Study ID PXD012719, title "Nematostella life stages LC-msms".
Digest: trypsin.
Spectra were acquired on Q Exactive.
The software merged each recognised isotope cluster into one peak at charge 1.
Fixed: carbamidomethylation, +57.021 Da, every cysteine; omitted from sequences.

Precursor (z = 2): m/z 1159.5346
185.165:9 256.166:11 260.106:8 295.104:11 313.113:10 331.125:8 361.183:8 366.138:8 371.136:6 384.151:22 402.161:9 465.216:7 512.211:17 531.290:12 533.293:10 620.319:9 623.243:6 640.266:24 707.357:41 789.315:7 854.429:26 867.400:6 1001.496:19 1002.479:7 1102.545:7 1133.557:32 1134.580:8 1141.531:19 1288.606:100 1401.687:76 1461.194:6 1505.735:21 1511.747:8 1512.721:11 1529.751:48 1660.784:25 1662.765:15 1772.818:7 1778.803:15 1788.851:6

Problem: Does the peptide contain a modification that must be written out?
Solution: None.

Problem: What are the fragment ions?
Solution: [(533.293, "y5"), (620.319, "y6"), (707.357, "y7"), (854.429, "y8"), (1001.496, "y9"), (1102.545, "y10"), (1288.606, "y12"), (1401.687, "y13"), (1529.751, "y14"), (1660.784, "y15"), (1788.851, "y16"), (331.125, "b3"), (402.161, "b4"), (789.315, "b7"), (1511.747, "y14-H2O"), (1512.721, "y14-NH3"), (313.113, "b3-H2O"), (384.151, "b4-H2O"), (512.211, "b5-H2O"), (640.266, "b6-H2O"), (260.106, "int(QM)")]

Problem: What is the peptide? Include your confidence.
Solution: ENSAQQMQIEGTFFSSGETVK, near certain, 99%